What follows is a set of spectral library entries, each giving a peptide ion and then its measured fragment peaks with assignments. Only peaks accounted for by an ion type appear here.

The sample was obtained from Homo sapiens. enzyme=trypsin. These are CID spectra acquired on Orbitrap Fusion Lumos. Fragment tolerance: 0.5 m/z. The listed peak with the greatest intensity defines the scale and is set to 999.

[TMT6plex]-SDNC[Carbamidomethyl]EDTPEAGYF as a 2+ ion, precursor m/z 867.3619
329.18	44	y2
386.10	39	y3
457.18	39	y4
518.24	60	a3
683.27	641	y6
684.28	56	y6 13C
706.34	20	b4
784.83	905	y7
835.39	70	b5
950.39	143	b6
1033.51	78	b7-H2O
1051.55	999	b7
1277.64	162	b9
1348.60	159	b10
1349.52	33	b10 13C
1405.54	135	b11
How sure: 0.99

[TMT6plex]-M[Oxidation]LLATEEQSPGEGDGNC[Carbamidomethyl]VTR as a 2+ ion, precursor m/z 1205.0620
674.36	79	b4
706.32	945	y6
878.41	316	y8
904.55	118	b6
1033.64	130	b7
1161.73	999	b8
1248.72	676	b9
1376.62	172	y13
1505.63	252	y14
1531.75	159	b12
1634.65	167	y15
1703.77	445	b14
1735.90	337	y16
1806.71	265	y17
How sure: 0.99

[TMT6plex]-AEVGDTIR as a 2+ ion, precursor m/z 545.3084
175.14	97	y1
273.21	20	a1
288.15	22	y2
301.25	51	b1
371.22	21	y3-H2O
389.23	736	y3
390.15	41	y3 13C
430.24	165	b2
504.37	26	y4
529.18	82	b3
536.38	240	precursor-H2O(2+)
561.23	27	y5
586.29	37	b4
660.28	131	y6
661.13	14	y6 13C
701.37	999	b5
784.43	64	b6-H2O
789.31	60	y7
802.41	212	b6
803.37	16	b6 13C
887.51	25	a7
897.47	42	b7-H2O
915.50	129	b7
How sure: 0.99